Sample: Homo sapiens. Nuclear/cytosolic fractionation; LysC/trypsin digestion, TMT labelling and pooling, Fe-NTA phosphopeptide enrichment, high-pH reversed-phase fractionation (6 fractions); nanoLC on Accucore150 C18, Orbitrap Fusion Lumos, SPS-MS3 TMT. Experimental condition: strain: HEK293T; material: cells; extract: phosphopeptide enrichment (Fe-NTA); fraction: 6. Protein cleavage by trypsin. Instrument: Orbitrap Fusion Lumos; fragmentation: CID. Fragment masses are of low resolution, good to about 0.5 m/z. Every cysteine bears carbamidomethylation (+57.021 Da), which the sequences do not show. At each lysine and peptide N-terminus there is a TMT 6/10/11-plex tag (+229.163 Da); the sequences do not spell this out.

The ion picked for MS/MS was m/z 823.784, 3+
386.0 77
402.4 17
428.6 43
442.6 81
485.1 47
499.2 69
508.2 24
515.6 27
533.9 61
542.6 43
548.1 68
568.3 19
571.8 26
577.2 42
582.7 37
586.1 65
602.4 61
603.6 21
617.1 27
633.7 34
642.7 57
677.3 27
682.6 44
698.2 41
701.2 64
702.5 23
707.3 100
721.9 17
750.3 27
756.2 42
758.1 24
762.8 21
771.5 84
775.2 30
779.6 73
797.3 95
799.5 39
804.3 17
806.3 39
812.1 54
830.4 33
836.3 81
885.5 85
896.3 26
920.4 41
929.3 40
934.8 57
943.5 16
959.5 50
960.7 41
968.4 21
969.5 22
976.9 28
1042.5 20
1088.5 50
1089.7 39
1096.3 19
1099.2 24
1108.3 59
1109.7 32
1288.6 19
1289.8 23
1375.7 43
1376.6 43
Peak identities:
y(3): 402.4
y(5): 602.4
y(6): 701.2
y(7): 830.4
y(8): 959.5
y(9): 1088.5
y(11): 1288.6
y(12): 1375.7
b(9)^2: 756.2
b(12)^2: 934.8
b(3)-H3PO4^2: 386.0
b(10)-H3PO4^2: 771.5
b(13)-H3PO4^2: 929.3
b(15)-H3PO4^2: 1042.5
b(16)-H3PO4^2: 1099.2
y(9) iso1: 1089.7
y(12) iso1: 1376.6
Best hit: KNS[+79.9663]LISSLEEEVSILNR
Posterior probability: 98%
Formula: C98[13C]8H184N25[15N]2O37P
Calculated monoisotopic mass: 2468.3293 Da
Backbone bonds with an ion: 8 of 16
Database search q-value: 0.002
Taxon: Homo sapiens
Measured neutral mass: 2468.330 Da
Residues whose order the peaks leave open: K1-I5, S7-L8, S13-I14, L15-R17